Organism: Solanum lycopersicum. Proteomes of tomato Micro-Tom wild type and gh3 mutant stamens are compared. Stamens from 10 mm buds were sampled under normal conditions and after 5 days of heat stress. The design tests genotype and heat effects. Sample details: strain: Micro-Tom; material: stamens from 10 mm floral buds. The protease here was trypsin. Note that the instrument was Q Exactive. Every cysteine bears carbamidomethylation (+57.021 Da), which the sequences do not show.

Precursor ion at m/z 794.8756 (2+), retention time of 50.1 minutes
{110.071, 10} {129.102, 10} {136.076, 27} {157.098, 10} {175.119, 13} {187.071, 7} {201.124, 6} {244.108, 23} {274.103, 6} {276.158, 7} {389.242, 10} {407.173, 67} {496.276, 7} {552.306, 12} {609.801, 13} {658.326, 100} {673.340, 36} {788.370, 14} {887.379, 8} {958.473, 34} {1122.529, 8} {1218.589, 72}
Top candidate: ADSPPYGIDYPTHR
Conf.: 0.99
Could also be: none in contention
Theoretical neutral mass: 1587.7318 Da | Mass error: +3.1 ppm | Cleavages seen: 7 of 13 | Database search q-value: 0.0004 | Precursor neutral mass: 1587.737 Da
Fragment assignments:
* 658.326 = y11++
* 1218.589 = y10
* 673.340 = y5
* 958.473 = y8
* 136.076 = imm Y
* 788.370 = y6
* 609.801 = y10++
* 175.119 = y1
* 110.071 = imm H
* 187.071 = b2
* 274.103 = b3